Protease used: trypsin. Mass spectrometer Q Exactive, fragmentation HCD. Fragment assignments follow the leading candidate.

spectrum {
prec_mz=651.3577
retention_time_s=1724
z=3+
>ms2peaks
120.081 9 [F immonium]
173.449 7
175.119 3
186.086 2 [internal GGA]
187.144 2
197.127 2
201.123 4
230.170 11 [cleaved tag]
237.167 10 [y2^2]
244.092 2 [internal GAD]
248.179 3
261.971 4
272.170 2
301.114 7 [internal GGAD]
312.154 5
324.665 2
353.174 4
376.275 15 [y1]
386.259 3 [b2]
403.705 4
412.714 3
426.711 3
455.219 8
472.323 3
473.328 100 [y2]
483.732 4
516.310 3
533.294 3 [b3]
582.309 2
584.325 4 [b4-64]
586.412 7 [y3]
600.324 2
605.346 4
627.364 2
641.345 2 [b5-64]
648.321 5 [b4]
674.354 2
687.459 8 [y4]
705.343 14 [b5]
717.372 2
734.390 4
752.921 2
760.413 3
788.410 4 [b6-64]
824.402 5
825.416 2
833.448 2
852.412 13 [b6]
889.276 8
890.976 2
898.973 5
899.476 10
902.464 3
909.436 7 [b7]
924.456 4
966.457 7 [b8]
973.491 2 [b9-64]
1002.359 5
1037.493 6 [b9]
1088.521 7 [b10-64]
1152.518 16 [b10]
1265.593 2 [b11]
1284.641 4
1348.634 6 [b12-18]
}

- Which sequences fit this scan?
  [+229.1629]-GVM[+15.9949]DGFGGADLTIPK[+229.1629] [0.99]

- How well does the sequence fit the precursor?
  Compared with the calculated m/z (651.3570), the error amounts to +1.1 ppm.